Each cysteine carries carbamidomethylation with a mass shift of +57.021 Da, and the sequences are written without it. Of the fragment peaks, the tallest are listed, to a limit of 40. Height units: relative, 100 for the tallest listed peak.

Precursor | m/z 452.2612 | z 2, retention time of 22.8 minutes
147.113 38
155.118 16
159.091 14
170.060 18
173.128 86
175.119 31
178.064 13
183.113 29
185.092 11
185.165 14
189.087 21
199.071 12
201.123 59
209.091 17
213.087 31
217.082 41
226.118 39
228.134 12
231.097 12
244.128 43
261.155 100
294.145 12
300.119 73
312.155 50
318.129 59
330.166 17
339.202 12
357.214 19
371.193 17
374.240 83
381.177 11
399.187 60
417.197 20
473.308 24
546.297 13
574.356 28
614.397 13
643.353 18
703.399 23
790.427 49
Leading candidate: LSETVLNK
Probability correct: 0.99
PTMs: none
Chemical formula: C39H70N10O14
Monoisotopic mass: 902.5073 Da
Explained intensity: 74%
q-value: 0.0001
Protein match: Transketolase (MMYC01_200365, A0A175WHS9)
Location: 361-368
Protein's organism: Madurella mycetomatis
Observed mass: 902.508 Da
Fragment matches:
147.113 38 y_1
155.118 16 ?
159.091 14 ?
170.060 18 ?
173.128 86 a_2
175.119 31 ?
178.064 13 ?
183.113 29 b_2-H2O
185.092 11 ?
185.165 14 ?
189.087 21 internal-SE-CO
199.071 12 internal-SE-H2O
201.123 59 b_2
209.091 17 ?
213.087 31 internal-ET-H2O
217.082 41 internal-SE
226.118 39 ?
228.134 12 internal-LN
231.097 12 internal-ET
244.128 43 y_2-NH3
261.155 100 y_2
294.145 12 ?
300.119 73 internal-SET-H2O
312.155 50 b_3-H2O
318.129 59 internal-SET
330.166 17 b_3
339.202 12 ?
357.214 19 y_3-NH3
371.193 17 ?
374.240 83 y_3
381.177 11 ?
399.187 60 ?
417.197 20 internal-SETV
473.308 24 y_4
546.297 13 ?
574.356 28 y_5
614.397 13 ?
643.353 18 ?
703.399 23 y_6
790.427 49 y_7

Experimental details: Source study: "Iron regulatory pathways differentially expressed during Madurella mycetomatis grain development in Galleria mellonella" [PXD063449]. Species: Madurella mycetomatis. Madurella mycetomatis grain formation was studied in a Galleria mellonella larval infection model by transcriptomics. Sample conditions: strain: MM55; material: mycelia; treatment: iron limitation; time: 7 days; medium: iron-deplete yeast nitrogen base with glucose and glutamine, pH 6.5; extract: SDS lysate, FASP tryptic digest. Proteins were proteolysed with trypsin. Spectra from Q Exactive, fragmentation method HCD.